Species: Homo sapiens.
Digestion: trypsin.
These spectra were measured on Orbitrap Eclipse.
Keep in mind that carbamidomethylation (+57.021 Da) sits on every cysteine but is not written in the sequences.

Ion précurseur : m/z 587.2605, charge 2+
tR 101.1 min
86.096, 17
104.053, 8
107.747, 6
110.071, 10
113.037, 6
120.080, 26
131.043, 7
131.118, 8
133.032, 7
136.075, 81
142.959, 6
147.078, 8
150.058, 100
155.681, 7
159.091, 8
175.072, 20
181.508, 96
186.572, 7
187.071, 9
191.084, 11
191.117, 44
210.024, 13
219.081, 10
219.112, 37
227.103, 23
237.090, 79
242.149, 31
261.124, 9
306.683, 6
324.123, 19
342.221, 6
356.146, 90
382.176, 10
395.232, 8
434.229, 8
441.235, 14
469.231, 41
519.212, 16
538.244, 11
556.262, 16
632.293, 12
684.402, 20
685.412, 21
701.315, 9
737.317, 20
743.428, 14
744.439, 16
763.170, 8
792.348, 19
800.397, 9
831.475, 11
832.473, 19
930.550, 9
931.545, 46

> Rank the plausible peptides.
AFYPEEISSM
Chance of being right: 99%
Not ruled out: none

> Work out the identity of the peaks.
86.096 immonium L/I, 104.053 immonium M, 120.080 immonium F, 136.075 immonium Y, 147.078 internal-SS-28, 150.058 y1, 175.072 internal-SS, 191.117 a2, 219.081 y2-18, 219.112 b2, 227.103 internal-PE, 237.090 y2, 261.124 internal-YP, 324.123 y3, 356.146 internal-PEE, 382.176 b3, 469.231 internal-PEEI, 519.212 internal-YPEE, 556.262 internal-PEEIS, 737.317 b6, 792.348 y7

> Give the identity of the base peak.
Assignment for m/z 150.058: y1, i.e. the last residue (M), charge 1+.